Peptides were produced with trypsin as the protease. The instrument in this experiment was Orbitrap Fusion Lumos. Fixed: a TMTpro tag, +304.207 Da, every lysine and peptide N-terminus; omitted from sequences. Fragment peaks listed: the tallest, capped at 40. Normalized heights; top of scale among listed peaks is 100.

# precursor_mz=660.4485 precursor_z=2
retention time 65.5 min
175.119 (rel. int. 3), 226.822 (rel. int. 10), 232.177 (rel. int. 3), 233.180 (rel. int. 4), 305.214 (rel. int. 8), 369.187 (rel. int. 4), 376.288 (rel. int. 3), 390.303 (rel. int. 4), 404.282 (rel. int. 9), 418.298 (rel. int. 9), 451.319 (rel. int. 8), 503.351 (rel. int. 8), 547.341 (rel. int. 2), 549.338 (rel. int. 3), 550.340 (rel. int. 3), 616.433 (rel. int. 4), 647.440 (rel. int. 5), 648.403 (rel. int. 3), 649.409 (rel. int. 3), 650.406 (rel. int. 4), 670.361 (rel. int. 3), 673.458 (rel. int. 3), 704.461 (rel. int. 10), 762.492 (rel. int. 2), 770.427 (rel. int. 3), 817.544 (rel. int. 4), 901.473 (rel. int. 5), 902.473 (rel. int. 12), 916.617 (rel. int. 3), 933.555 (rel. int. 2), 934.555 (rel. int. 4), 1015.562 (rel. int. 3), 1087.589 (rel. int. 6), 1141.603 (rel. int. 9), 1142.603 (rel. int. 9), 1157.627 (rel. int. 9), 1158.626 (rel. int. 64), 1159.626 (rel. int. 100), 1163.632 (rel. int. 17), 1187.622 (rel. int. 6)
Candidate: VVIGPVK (very strong, 99%)
Chemical formula: C50[13C]14H112N10[15N]4O14 | Calculated mass: 1318.8834 Da | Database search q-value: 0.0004 | Precursor neutral mass: 1318.882 Da | Stretches of unproven order: P5-V6
Identified fragments:
  305.214 tag ion
  376.288 a1
  404.282 b1
  451.319 y1
  503.351 b2
  616.433 b3
  647.440 y3
  673.458 b4
  704.461 y4
  817.544 y5
  916.617 y6